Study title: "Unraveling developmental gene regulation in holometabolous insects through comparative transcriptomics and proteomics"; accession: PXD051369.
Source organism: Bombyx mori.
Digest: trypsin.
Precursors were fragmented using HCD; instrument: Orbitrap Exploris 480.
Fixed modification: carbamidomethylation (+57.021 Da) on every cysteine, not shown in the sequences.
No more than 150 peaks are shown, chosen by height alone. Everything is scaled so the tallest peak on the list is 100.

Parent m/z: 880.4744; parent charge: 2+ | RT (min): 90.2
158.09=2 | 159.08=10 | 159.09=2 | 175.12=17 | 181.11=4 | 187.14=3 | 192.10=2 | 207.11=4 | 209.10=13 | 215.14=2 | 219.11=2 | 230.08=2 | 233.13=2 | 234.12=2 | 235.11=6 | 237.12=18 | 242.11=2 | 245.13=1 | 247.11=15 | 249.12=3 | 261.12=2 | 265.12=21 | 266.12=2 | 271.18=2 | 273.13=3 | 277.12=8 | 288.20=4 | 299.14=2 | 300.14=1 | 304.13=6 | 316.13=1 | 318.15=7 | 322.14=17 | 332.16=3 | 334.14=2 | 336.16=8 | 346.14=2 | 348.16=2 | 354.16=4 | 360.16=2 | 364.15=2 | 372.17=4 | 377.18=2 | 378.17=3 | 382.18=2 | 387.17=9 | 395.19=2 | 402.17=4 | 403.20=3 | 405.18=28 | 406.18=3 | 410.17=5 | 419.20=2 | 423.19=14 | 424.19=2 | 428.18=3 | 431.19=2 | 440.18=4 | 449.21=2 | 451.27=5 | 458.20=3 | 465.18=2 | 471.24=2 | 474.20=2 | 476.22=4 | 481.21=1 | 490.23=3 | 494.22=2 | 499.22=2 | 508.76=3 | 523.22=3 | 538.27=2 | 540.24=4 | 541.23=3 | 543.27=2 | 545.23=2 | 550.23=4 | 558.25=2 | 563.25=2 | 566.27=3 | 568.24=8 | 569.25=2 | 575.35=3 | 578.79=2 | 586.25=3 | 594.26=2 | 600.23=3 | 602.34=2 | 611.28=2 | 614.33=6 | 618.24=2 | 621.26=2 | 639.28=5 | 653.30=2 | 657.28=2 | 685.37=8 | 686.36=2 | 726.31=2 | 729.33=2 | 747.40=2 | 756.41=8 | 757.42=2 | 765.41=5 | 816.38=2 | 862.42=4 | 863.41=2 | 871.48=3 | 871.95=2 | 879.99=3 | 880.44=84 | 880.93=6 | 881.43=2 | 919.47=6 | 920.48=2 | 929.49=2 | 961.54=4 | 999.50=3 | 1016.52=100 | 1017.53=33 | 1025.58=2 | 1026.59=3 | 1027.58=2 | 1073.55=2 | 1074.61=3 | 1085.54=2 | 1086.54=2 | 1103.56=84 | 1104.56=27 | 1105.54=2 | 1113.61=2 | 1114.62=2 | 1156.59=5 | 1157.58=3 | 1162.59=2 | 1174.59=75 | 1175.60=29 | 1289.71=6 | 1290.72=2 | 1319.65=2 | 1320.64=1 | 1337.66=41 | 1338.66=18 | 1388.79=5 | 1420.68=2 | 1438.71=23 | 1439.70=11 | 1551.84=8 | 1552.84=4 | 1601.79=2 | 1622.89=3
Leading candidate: HAYVNTITIGDLSSLR (90%)
Modified residues: none | Molecular formula: C77H126N22O25 | Calculated monoisotopic mass: 1758.9264 Da | Intensity explained: 9% | Bonds covered: 10 of 15 | Species: Bombyx mori | Measured neutral mass: 1758.934 Da | Residues the ladder does not order: N5-T6, T8-I9, G10-D11, L12-S14
Ions assigned:
- 175.12: y(1)+
- 288.20: y(2)+
- 575.35: y(5)+
- 747.40: y(7)+
- 961.54: y(9)+
- 1074.61: y(10)+
- 1289.71: y(12)+
- 1388.79: y(13)+
- 1551.84: y(14)+
- 1622.89: y(15)+
- 209.10: b(2)+
- 372.17: b(3)+
- 471.24: b(4)+
- 158.09: y(1)-NH3+
- 271.18: y(2)-NH3+
- 354.16: b(3)-H2O+
- 181.11: a(2)+
- 871.48: parent-H2O++
- 871.95: parent-NH3++
- 1290.72: y(12)+ isotope
- 1552.84: y(14)+ isotope